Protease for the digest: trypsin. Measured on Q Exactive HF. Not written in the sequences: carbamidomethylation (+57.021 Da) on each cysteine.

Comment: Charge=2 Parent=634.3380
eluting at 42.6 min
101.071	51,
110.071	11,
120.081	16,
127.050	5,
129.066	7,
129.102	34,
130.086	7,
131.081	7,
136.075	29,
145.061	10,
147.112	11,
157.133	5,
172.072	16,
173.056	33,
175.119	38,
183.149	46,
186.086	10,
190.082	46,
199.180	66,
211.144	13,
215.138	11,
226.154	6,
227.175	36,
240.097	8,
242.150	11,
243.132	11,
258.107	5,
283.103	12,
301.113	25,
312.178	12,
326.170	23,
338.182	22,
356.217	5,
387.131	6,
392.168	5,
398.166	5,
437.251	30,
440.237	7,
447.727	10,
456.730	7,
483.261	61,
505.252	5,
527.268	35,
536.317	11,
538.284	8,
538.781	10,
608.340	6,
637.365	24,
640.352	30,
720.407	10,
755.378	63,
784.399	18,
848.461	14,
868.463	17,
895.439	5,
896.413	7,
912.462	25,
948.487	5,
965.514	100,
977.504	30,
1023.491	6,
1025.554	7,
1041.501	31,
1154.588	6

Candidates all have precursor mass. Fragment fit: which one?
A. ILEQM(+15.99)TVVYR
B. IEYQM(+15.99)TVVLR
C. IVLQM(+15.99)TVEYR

A, peptide ILEQM(+15.99)TVVYR. Count of matched b and y ions: 12 for A, 4 for B and 3 for C.

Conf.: very high, 99%
What each peak is: 101.071 -> imm. Q, 136.075 -> imm. Y, 175.119 -> y1, 199.180 -> a2, 227.175 -> b2, 338.182 -> y2, 356.217 -> b3, 437.251 -> y3, 447.727 -> y7-H2O^2, 456.730 -> y7^2, 536.317 -> y4, 637.365 -> y5, 720.407 -> y6-CH4SO, 784.399 -> y6, 848.461 -> y7-CH4SO, 895.439 -> y7-NH3, 912.462 -> y7, 977.504 -> y8-CH4SO, 1023.491 -> y8-H2O, 1041.501 -> y8, 1154.588 -> y9